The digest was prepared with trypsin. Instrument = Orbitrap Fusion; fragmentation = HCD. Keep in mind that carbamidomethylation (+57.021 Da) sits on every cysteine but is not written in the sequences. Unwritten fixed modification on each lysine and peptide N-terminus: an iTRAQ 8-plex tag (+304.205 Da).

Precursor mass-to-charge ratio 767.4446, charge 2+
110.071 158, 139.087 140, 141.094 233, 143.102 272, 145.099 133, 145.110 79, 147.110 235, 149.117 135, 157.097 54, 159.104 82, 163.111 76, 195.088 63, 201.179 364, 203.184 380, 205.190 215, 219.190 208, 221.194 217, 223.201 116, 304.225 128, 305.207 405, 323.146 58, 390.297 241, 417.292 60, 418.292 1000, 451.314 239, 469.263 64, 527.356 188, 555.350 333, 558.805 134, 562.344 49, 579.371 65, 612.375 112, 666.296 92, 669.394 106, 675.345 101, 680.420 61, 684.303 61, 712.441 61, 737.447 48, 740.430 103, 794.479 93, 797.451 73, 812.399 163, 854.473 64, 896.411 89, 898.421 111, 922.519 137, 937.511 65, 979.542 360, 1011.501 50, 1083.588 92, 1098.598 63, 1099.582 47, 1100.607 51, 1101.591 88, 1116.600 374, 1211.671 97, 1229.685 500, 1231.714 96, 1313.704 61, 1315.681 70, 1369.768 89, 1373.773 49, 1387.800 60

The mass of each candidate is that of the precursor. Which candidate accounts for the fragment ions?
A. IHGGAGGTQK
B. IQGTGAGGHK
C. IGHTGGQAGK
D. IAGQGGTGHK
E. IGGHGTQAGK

IHGGAGGTQK, choice A. The b and y ion matches total 16 for A, 5 for B, 8 for C, 5 for D and 7 for E.

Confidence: confident
Peak labels: {"b1": 418.292, "y9": 1116.600, "y8": 979.542, "b2": 555.350, "a1": 390.297, "y1": 451.314, "a2": 527.356, "imm. H": 110.071, "y7": 922.519, "y9++": 558.805, "b3": 612.375, "b4": 669.394, "b5": 740.430, "b9": 1083.588, "b6": 797.451, "y2": 579.371, "b8-H2O": 937.511, "b8-H2O++": 469.263, "b7": 854.473, "internal HG": 195.088, "y9-H2O": 1098.598, "y3": 680.420, "a5": 712.441, "internal HGGA": 323.146, "y2-NH3": 562.344, "y4": 737.447, "y9-NH3": 1099.582}